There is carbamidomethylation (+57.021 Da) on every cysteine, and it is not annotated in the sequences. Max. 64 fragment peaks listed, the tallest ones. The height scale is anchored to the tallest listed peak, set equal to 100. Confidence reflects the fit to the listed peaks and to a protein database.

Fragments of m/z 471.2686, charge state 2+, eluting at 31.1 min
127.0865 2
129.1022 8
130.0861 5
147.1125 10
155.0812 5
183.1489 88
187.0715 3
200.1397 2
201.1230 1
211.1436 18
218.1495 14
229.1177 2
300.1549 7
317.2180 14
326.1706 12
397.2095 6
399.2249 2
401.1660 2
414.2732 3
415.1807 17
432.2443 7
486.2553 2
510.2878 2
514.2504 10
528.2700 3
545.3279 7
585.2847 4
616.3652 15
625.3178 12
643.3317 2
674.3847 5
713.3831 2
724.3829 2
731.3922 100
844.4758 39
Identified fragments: y7 731.39, a2 183.15, y8 844.48, b2 211.14, int(DALD) 415.18, y6 616.37, y2 218.15, y3 317.22, b3 326.17, b6 625.32, y1 147.11, y1-H2O 129.10, y5 545.33, y4 432.24, int(IDA) 300.15, b4 397.21, y1-NH3 130.09, int(DA) 187.07, b7 724.38, int(ALDV) 399.22, int(ID) 229.12, y7-H2O 713.38, b5 510.29, y2-H2O 200.14, y2-NH3 201.12
Sequences that fit:
1. PIDALDVAK: firm
PTMs: none | Calculated monoisotopic mass: 940.5229 Da | Precursor error: -0.3 ppm | Bonds covered: 8 of 8 | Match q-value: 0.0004 | Peptide ends: one end was not made by the enzyme

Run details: The sample: run type: standard; material: synthetic tryptic peptide pool. Precursors were fragmented using HCD; instrument: Orbitrap Fusion ETD. The peptides are synthetic standards.